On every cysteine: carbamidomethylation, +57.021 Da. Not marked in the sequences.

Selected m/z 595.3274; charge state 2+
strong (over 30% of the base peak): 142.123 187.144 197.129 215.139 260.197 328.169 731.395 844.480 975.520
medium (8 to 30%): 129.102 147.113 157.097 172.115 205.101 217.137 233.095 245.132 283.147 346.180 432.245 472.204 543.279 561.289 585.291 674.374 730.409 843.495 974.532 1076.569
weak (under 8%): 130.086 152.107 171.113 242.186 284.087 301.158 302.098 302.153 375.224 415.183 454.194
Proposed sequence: ITMLGIQ[Deamidated]GDLK 0.99
Chemical formula: C52H92N12O17S
Theoretical neutral mass: 1188.6424 Da
Error: -1.8 ppm
Residues whose order the peaks leave open: none
Labelled peaks: 129.10 y1-H2O | 130.09 y1-NH3 | 147.11 y1 | 171.11 int LG | 187.14 a2 | 197.13 b2-H2O | 205.10 int TM-CO | 215.14 b2 | 217.14 int ML-CO | 233.10 int TM | 242.19 y2-H2O | 245.13 int ML | 260.20 y2 | 302.10 int Q[Deamidated]GD | 302.15 int MLG | 328.17 b3-H2O | 346.18 b3 | 375.22 y3 | 415.18 int IQ[Deamidated]GD | 432.25 y4 | 543.28 y5-H2O | 561.29 y5 | 674.37 y6 | 731.40 y7 | 844.48 y8 | 975.52 y9 | 1076.57 y10

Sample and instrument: The sample analysed here came from Homo sapiens. Digestion enzyme: trypsin. Fragmentation method: HCD.